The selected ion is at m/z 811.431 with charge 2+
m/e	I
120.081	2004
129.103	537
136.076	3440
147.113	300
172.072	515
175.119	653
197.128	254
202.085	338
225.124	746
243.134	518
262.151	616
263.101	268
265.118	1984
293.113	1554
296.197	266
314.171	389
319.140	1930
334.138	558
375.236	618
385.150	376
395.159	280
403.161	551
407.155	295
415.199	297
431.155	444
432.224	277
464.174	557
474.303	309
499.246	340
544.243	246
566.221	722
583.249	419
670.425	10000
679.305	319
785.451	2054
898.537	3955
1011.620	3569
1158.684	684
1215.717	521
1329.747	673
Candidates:
  YENGFILDPVVISR (99%)
Molecular formula: C75H116N18O22; Theoretical neutral mass: 1620.8512 Da; Matched intensity: 83%; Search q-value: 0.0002; Species: Verticillium dahliae
Peak assignments: y1 (175.119), y2 (262.151), y3 (375.236), y4 (474.303), y6 (670.425), y7 (785.451), y8 (898.537), y9 (1011.620), y10 (1158.684), y11 (1215.717), y12 (1329.747), b2 (293.113), b3 (407.155), b4 (464.174), a2 (265.118), internal NG (172.072), internal PV (197.128), internal PVV (296.197), internal NGF (319.140), internal NGFI (432.224), imm. F (120.081), imm. Y (136.076)

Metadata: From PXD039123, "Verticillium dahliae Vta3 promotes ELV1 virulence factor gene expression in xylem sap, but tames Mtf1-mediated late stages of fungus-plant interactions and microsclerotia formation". Derived from Verticillium dahliae JR2. The sample: strain: JR2; material: mycelium; medium: potato dextrose medium; time: 5 days growth; extract: GFP-Trap pull-down eluate. Protein digestion was performed with trypsin. The instrument was Q Exactive HF. Where isotope peaks gave a fragment's charge, it was converted to its singly charged m/z.